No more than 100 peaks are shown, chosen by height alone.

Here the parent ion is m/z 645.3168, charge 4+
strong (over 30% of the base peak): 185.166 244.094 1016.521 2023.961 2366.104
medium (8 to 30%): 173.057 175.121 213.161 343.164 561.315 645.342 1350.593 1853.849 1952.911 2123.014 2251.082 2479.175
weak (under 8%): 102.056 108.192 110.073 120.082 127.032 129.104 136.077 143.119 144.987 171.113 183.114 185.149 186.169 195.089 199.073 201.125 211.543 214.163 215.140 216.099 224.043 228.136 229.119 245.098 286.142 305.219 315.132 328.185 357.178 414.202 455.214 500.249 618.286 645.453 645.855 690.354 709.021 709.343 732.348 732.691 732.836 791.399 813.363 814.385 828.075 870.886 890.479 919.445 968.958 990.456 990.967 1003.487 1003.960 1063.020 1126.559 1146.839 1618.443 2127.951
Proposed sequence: VLDGAVAVLDAQSGVEPQTETVWR with a calcium ion in place of two protons (+37.947 Da) (unlocalised) (prob. 90%)
Precursor neutral mass: 2577.238 Da
Marked peaks: 102.056: immonium E; 143.119: internal AV-CO; 171.113: internal AV; 173.057: internal DG; 175.121: y1; 183.114: internal TV-H2O; 185.166: a2; 186.169: a2 M+1; 201.125: internal TV; 213.161: b2; 214.163: b2 M+1; 216.099: internal QS; 228.136: internal GAV; 229.119: internal LD; 244.094: internal DGA; 245.098: internal DGA M+1; 286.142: internal LDG; 315.132: internal DAQ; 328.185: b3; 343.164: internal DGAV; 357.178: internal LDGA; 500.249: y8-NH3++; 561.315: y4; 690.354: y5; 791.399: y6; 813.363: y14++; 870.886: y15++; 919.445: y7; 1003.487: y18-H2O++; 1003.960: y18-NH3++; 1016.521: y8; 1853.849: y16; 1952.911: y17; 2023.961: y18; 2123.014: y19; 2251.082: y21; 2366.104: y22; 2479.175: y23

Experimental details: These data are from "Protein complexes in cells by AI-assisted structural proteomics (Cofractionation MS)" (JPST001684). Derived from Bacillus subtilis subsp. subtilis str. 168. Experimental condition: strain: 168. Protein cleavage by trypsin. Run on Q Exactive.